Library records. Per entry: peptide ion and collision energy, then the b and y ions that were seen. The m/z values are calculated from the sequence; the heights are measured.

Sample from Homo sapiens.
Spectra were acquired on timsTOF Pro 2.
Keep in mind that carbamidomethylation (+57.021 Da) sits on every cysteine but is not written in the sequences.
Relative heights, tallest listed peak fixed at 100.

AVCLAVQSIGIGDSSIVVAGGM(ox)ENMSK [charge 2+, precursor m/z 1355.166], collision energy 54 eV
1039.455(53) = y10
940.386(81) = y9
869.349(48) = y8
614.333(66) = b6
515.265(100) = b5

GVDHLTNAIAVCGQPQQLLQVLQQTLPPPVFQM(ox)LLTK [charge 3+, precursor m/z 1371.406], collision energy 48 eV
1413.750(87) = b26++
1399.802(100) = y12
1357.208(64) = b25++
1306.684(50) = b24++
1286.718(52) = y11
1092.612(18) = y9
261.637(9) = b5++

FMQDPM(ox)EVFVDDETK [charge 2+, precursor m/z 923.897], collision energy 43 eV
1228.540(34) = y10
1081.505(65) = y9
952.462(26) = y8
853.394(100) = y7
706.325(80) = y6
607.257(79) = y5
522.202(79) = b4
492.230(89) = y4